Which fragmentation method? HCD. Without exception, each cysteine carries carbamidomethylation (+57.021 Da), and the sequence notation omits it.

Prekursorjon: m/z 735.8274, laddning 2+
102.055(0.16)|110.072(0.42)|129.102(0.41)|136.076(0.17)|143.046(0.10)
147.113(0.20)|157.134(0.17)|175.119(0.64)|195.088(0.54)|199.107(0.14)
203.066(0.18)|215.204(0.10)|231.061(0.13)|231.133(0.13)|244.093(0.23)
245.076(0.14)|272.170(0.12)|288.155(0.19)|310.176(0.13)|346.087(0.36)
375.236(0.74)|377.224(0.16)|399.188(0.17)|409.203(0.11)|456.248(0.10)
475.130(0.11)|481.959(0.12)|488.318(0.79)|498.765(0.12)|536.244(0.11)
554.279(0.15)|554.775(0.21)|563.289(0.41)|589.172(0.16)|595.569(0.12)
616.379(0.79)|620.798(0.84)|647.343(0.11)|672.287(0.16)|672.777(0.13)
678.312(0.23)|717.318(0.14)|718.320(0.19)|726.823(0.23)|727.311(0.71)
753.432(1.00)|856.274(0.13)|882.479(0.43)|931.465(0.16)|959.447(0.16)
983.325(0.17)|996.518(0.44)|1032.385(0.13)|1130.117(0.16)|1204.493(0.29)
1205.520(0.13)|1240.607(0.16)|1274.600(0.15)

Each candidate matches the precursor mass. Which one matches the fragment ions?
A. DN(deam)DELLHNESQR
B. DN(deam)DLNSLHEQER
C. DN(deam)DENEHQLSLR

Candidate C. Compare the matched b and y ions: 10 for A, 7 for B and 18 for C.

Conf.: confident, 99%
Fragment annotation:
- 102.055: E immonium
- 110.072: H immonium
- 175.119: y1
- 203.066: a2
- 231.061: b2
- 244.093: int. EN
- 245.076: int. DE
- 346.087: b3
- 375.236: y3
- 377.224: y6^2+
- 475.130: b4
- 488.318: y4
- 498.765: y8^2+
- 554.279: y9-H2O^2+
- 554.775: y9-NH3^2+
- 563.289: y9^2+
- 589.172: b5
- 616.379: y5
- 620.798: y10^2+
- 678.312: y11^2+
- 726.823: precursor-H2O^2+
- 727.311: precursor-NH3^2+
- 753.432: y6
- 882.479: y7
- 983.325: b8
- 996.518: y8
- 1240.607: y10